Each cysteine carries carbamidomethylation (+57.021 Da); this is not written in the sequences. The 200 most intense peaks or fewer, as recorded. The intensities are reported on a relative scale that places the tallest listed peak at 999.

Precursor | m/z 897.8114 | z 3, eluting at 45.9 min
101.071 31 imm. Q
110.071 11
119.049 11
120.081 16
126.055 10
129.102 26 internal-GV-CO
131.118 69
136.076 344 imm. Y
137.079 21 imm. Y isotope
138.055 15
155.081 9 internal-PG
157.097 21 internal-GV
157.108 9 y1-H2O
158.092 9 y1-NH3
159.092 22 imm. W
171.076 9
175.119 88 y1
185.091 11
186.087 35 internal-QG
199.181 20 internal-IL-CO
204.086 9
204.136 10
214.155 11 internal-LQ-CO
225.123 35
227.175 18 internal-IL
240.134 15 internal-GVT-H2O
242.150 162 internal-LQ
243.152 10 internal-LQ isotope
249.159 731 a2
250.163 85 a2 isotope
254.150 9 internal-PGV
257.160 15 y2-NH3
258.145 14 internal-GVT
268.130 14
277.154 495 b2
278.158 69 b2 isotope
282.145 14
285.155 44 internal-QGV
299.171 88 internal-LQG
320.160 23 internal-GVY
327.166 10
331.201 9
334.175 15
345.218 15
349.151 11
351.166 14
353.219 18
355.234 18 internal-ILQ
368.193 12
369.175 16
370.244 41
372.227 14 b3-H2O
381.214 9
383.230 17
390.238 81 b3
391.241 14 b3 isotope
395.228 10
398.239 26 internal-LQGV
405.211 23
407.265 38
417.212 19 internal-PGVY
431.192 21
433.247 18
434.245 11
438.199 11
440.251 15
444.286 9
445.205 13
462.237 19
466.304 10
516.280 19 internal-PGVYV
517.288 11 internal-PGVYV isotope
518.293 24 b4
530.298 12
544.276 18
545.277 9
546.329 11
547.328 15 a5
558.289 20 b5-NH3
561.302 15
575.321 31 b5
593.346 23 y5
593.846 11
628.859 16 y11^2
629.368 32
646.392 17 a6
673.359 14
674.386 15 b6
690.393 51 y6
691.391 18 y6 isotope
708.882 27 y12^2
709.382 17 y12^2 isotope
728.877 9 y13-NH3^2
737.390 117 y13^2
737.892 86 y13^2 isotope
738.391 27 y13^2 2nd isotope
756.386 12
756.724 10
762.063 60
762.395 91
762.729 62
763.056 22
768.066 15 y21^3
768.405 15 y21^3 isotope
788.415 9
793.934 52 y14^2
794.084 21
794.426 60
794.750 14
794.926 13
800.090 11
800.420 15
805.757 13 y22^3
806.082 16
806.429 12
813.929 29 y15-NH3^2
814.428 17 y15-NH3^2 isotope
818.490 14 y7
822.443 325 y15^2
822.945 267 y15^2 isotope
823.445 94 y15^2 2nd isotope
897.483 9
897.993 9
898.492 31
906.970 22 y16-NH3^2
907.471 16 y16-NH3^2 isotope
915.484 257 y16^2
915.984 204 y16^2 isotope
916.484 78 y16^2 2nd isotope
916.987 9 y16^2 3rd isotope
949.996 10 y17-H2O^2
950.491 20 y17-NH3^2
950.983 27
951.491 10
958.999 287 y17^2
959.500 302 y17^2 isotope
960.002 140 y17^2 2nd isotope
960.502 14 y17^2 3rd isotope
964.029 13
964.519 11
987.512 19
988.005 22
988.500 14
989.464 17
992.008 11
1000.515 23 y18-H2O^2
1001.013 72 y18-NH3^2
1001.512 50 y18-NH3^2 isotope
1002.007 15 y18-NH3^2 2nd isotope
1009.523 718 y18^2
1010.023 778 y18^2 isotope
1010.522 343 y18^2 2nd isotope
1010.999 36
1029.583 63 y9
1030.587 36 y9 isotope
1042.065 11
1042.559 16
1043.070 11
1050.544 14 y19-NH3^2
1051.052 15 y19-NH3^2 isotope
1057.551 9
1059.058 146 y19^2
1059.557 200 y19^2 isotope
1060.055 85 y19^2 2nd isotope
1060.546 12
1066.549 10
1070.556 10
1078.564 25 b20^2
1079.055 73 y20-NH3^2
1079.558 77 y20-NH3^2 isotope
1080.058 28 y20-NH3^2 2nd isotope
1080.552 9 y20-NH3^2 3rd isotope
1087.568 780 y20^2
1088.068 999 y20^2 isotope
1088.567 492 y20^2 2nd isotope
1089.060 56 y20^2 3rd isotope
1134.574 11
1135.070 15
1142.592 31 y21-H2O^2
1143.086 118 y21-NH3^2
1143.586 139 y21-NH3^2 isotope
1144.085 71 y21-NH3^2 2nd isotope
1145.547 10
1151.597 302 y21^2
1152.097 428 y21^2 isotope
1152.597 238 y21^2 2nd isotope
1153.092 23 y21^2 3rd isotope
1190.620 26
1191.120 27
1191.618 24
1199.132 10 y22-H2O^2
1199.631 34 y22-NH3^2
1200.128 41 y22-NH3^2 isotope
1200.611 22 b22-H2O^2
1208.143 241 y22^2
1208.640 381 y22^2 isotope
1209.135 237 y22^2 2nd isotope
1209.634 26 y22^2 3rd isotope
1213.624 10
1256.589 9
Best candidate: YILQGVTSWGLGCARPNKPGVYVR
Confidence: 0.99
Modifications: only the fixed ones
Monoisotopic mass: 2690.4115 Da
Intensity explained: 89%
Bonds covered: 18 of 23
Species: Homo sapiens
Measured neutral mass: 2690.412 Da

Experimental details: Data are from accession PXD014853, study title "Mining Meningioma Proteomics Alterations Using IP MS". The specimen is from Homo sapiens. Tumor tissue lysate precleared on Protein G beads, immunoprecipitated with antibody-conjugated beads against ANXA2, complex separated by SDS-PAGE, trypsin digested; LC-MS/MS on Q Exactive Orbitrap, analyzed in Proteome Discoverer. The peptides come from proteins digested with trypsin. Instrument: Q Exactive, HCD.